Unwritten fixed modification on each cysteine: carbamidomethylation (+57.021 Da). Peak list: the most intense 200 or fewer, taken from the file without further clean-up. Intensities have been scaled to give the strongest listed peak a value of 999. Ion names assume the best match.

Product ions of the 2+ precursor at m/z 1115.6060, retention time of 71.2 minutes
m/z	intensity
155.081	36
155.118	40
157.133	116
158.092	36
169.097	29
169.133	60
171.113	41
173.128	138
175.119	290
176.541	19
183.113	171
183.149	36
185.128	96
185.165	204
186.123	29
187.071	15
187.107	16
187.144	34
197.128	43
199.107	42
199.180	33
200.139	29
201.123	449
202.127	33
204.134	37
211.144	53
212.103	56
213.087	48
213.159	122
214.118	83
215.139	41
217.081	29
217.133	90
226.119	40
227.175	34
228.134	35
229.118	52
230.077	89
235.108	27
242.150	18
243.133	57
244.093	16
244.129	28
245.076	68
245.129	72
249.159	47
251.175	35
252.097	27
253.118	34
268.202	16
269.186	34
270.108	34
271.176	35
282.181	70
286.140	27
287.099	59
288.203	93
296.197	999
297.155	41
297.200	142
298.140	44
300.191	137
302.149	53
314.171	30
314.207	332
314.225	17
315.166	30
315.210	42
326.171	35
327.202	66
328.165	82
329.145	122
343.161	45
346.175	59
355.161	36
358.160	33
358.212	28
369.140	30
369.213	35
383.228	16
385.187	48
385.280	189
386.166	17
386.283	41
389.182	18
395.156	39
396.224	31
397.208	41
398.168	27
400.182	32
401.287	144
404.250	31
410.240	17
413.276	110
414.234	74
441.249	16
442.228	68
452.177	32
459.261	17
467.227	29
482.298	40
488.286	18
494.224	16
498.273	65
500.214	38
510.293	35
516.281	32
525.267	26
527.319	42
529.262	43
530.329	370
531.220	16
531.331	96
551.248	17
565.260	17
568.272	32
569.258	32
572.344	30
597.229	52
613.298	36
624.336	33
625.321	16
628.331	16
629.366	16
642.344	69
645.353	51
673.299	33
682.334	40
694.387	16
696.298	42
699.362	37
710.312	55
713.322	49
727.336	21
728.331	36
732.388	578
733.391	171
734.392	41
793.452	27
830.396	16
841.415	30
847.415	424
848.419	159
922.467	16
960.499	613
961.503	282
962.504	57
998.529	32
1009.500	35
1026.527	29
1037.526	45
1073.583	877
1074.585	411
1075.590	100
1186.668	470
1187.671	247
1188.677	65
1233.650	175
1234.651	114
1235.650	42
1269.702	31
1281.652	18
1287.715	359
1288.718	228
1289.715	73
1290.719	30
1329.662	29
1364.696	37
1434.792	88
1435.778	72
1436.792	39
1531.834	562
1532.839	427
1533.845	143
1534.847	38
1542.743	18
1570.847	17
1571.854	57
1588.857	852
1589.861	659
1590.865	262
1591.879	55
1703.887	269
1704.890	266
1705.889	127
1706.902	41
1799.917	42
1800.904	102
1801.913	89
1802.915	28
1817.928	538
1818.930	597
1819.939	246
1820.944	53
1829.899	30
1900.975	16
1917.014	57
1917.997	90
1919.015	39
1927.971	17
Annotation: 175.119 -> y1 +R | 288.203 -> y2 +I | 401.287 -> y3 +L | 530.329 -> y4 +E | 645.353 -> y5 +D | 732.388 -> y6 +S | 847.415 -> y7 +D | 960.499 -> y8 +L | 1073.583 -> y9 +I | 1186.668 -> y10 +I | 1287.715 -> y11 +T | 1434.792 -> y12 +F | 1531.834 -> y13 +P | 1588.857 -> y14 +G | 1703.887 -> y15 +D | 1817.928 -> y16 +N | 201.123 -> b2 +IS | 314.207 -> b3 +L | 413.276 -> b4 +V | 527.319 -> b5 +N | 642.344 -> b6 +D | 699.362 -> b7 +G | 158.092 -> y1-NH3 | 271.176 -> y2-NH3 | 628.331 -> y5-NH3 | 830.396 -> y7-NH3 | 1269.702 -> y11-H2O | 1570.847 -> y14-H2O | 1799.917 -> y16-H2O | 1800.904 -> y16-NH3 | 183.113 -> b2-H2O | 296.197 -> b3-H2O | 510.293 -> b5-NH3 | 624.336 -> b6-H2O | 625.321 -> b6-NH3 | 682.334 -> b7-NH3 | 1026.527 -> b10-H2O | 173.128 -> a2 | 385.280 -> a4 | 155.081 -> internal-GP | 185.165 -> internal-LV-CO | 186.123 -> internal-VN-CO | 187.144 -> internal-TI-CO | 197.128 -> internal-TI-H2O | 199.180 -> internal-II-CO | 213.159 -> internal-LV | 214.118 -> internal-VN | 215.139 -> internal-TI | 217.081 -> internal-DE-CO | 217.133 -> internal-PF-CO | 227.175 -> internal-II | 229.118 -> internal-LD | 230.077 -> internal-ND | 243.133 -> internal-EL | 245.076 -> internal-DE | 245.129 -> internal-PF | 270.108 -> internal-DGP | 282.181 -> internal-SLV-H2O | 287.099 -> internal-NDG | 300.191 -> internal-SLV | 302.149 -> internal-GPF | 327.202 -> internal-LVN | 328.165 -> internal-PFT-H2O | 329.145 -> internal-VND | 346.175 -> internal-PFT | 358.160 -> internal-DEL | 386.166 -> internal-VNDG | 414.234 -> internal-SLVN | 442.228 -> internal-LVND | 459.261 -> internal-PFTI | 572.344 -> internal-PFTII | 202.127 -> b2 M+1 | 297.200 -> b3-H2O M+1 | 315.210 -> b3 M+1 | 386.283 -> a4 M+1 | 531.331 -> y4 M+1 | 733.391 -> y6 M+1 | 734.392 -> y6 M+2 | 848.419 -> y7 M+1 | 961.503 -> y8 M+1 | 962.504 -> y8 M+2 | 1074.585 -> y9 M+1 | 1075.590 -> y9 M+2 | 1187.671 -> y10 M+1 | 1188.677 -> y10 M+2 | 1288.718 -> y11 M+1 | 1289.715 -> y11 M+2 | 1290.719 -> y11 M+3 | 1532.839 -> y13 M+1 | 1533.845 -> y13 M+2 | 1534.847 -> y13 M+3 | 1589.861 -> y14 M+1 | 1590.865 -> y14 M+2 | 1591.879 -> y14 M+3 | 1704.890 -> y15 M+1 | 1705.889 -> y15 M+2 | 1706.902 -> y15 M+3 | 1801.913 -> y16-NH3 M+1 | 1802.915 -> y16-NH3 M+2 | 1818.930 -> y16 M+1 | 1819.939 -> y16 M+2 | 1820.944 -> y16 M+3
Peptide: ISLVNDGPFTIILDSDELIR (99%)
Formula: C100H164N24O33
Calculated mass: 2229.1893 Da
Mass error: +3.7 ppm
Bond coverage: 18 of 19
From protein: D-aminoacyl-tRNA deacylase (dtd, C7GEB9)
Protein positions: 131-150
Taxon: Roseburia intestinalis
Neutral mass: 2229.197 Da
Order not shown by the fragments: I1-S2

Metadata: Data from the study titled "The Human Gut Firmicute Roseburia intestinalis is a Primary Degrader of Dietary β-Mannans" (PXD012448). Taxonomy: Roseburia intestinalis L1-82. Sample details: strain: L1-82; genome: PRJNA30005; medium: YCFA with 0.5% glucose; time: mid-exponential phase. Protease used: trypsin. Acquisition: HCD on Q Exactive.